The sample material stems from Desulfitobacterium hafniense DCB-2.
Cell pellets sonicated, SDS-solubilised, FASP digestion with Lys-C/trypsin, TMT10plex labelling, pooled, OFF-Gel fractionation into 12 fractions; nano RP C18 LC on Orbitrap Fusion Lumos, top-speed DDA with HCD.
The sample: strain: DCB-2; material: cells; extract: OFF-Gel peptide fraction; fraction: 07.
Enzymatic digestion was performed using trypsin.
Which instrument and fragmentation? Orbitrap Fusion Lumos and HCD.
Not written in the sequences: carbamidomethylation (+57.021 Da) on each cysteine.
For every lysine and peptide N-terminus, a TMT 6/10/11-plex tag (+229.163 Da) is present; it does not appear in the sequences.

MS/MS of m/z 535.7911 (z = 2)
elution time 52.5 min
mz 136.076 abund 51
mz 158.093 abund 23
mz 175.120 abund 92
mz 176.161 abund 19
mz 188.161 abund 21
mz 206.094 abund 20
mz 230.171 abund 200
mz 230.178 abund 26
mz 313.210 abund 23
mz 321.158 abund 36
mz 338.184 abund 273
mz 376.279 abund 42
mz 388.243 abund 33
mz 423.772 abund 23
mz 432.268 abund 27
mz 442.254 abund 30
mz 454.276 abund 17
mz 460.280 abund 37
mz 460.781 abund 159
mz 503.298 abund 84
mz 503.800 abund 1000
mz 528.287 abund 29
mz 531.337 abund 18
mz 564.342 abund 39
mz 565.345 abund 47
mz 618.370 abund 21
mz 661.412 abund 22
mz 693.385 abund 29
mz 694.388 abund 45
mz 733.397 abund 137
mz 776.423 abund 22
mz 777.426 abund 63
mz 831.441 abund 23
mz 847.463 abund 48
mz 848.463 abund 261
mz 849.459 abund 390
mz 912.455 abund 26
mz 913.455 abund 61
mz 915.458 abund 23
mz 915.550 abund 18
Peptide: TTVSDYR (secure, 99%)
Mods: only the fixed ones | Elemental formula: C43[13C]4H76N11[15N]O16 | Precursor error: +6.5 ppm | Explained intensity: 25% | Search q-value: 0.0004
Assigned peaks: 136.076 imm Y | 158.093 y1-NH3 | 175.120 y1 | 230.171 cleaved tag | 321.158 y2-NH3 | 338.184 y2 | 432.268 b2 | 531.337 b3 | 618.370 b4 | 733.397 b5